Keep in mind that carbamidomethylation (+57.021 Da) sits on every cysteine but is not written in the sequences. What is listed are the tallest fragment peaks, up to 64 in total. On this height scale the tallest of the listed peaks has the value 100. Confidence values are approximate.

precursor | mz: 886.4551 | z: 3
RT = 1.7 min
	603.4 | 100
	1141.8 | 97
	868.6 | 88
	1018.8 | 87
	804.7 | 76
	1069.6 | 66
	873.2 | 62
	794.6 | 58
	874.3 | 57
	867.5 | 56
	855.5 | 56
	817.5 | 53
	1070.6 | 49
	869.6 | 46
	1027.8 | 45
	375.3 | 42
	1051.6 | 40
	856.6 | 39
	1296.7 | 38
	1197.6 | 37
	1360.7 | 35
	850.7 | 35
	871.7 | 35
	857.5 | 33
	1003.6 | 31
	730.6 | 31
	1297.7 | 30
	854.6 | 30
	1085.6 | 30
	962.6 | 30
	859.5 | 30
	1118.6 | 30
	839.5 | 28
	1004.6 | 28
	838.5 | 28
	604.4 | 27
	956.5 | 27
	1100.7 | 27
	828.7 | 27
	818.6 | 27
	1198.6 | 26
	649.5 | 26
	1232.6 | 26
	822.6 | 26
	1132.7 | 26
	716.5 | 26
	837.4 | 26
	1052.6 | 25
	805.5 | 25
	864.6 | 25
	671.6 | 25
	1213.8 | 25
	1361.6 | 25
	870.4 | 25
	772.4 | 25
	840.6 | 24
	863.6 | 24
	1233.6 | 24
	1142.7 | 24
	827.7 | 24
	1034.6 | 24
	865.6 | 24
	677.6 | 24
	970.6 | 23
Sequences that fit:
#1 VLAQDNTLTIQVGANDGETIDIDLK selected as M+1 (55%)
#2 VLAQDNTLTIQ[Deamidated]VGANDGETIDIDLK (25%)
#3 VLAQDNTLTIQVGAN[Deamidated]DGETIDIDLK (5%)
Precursor neutral mass: 2656.343 Da (M+1 peak)
Interpreted peaks (top candidate):
mz,ion
603.4,y5
1141.8,b22^2
1069.6,b10
794.6,y15^2
855.5,b8
817.5,y7
1070.6,b10+i
1027.8,b20^2
375.3,y3
1051.6,b10-H2O
856.6,b8+i
1296.7,b12
1197.6,b11
1360.7,y13
1003.6,y9
730.6,y14^2
1297.7,b12+i
1118.6,y10
838.5,b8-NH3
604.4,y5+i
956.5,b9
1100.7,y10-H2O
818.6,y7+i
1198.6,b11+i
1232.6,y11
1132.7,b22-H2O^2
716.5,y6
837.4,b8-H2O
1213.8,y23-H2O^2
1361.6,y13+i
1233.6,y11+i
827.7,b16^2
677.6,b13^2

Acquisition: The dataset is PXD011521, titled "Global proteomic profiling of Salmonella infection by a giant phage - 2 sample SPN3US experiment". Digestion was done with trypsin. Data acquired on LTQ Orbitrap Velos. Expect fragment mass errors of up to 0.5 m/z.